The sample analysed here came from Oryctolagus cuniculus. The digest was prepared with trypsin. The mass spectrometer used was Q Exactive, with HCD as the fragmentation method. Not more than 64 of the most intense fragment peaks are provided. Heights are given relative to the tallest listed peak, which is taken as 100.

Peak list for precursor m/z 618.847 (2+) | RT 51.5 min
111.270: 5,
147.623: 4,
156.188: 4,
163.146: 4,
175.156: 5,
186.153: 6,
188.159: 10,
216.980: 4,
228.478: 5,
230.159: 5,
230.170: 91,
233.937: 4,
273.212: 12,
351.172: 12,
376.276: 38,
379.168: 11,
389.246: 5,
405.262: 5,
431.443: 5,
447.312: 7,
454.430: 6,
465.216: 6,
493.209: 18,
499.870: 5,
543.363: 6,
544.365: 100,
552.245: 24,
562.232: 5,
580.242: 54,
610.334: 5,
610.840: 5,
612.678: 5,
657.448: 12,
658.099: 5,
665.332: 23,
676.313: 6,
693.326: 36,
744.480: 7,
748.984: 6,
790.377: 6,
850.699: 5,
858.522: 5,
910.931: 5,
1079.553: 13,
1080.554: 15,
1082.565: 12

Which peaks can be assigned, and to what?
376.276: y1 | 447.312: y2 | 544.365: y3 | 657.448: y4 | 744.480: y5 | 858.522: y6 | 379.168: b1 | 493.209: b2 | 580.242: b3 | 693.326: b4 | 790.377: b5 | 562.232: b3-H2O | 351.172: a1 | 465.216: a2 | 552.245: a3 | 665.332: a4 | 610.334: prec-NH3 2+ | 230.170: tag ion | 610.840: prec-NH3 2+ isotope

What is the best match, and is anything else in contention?
[+229.1629]-C[+45.9877]NSLPAK[+229.1629]
Certainty: very strong

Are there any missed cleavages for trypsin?
Missed cleavages: none.

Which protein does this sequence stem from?
Vacuolar protein sorting-associated protein 29 (VPS29, A0A5F9CHI4), residues 32 to 38.

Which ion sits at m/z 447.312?
That peak, m/z 447.312, is y2: the last 2 residues (AK), charge 1+.

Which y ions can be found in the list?
y1, y2, y3, y4, y5 and y6.